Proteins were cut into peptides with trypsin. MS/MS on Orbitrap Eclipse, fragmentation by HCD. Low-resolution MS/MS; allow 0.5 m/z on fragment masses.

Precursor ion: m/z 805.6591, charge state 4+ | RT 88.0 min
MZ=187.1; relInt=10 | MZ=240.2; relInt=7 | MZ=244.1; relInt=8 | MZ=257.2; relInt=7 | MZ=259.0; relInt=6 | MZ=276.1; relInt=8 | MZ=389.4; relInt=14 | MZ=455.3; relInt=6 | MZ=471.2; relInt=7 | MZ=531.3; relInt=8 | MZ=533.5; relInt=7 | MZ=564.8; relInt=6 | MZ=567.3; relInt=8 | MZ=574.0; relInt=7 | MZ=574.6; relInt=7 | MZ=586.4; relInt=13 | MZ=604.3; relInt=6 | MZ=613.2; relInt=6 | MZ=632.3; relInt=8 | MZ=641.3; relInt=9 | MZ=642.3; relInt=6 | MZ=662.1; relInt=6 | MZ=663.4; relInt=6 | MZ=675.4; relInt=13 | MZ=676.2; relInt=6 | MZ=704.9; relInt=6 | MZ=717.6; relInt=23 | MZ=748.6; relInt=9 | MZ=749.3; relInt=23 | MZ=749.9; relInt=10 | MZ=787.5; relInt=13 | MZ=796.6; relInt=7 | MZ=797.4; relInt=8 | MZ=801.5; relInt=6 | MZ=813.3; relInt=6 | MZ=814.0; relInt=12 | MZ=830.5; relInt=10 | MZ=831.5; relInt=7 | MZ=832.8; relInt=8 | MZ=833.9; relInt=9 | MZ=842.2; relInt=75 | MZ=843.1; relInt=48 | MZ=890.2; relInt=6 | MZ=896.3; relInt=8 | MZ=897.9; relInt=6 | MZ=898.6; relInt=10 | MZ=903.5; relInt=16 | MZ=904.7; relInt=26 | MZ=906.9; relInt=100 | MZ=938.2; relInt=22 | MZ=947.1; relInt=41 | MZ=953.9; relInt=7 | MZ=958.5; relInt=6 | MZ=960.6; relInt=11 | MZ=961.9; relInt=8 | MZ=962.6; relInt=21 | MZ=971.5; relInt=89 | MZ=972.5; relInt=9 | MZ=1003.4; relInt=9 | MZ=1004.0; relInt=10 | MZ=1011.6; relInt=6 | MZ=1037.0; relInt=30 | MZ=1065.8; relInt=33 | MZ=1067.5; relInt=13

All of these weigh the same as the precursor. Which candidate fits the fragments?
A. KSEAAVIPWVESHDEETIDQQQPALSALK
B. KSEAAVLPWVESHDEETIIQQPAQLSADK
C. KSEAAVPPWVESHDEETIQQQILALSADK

Option C: KSEAAVPPWVESHDEETIQQQILALSADK. Series b and y, matched ions: 9 for A, 12 for B and 16 for C.

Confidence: 0.99
Annotation: b5++ or y2-H2O at 244.1 | b6 at 586.4 | y6 at 604.3 | y7 at 717.6 | y8 at 830.5 | y8 iso1 at 831.5 | b16++ at 896.3 | b17-H2O++ at 938.2 | b17++ at 947.1 | y9 at 958.5 | b18++ at 1003.4 | b10 at 1065.8 | b19++ at 1067.5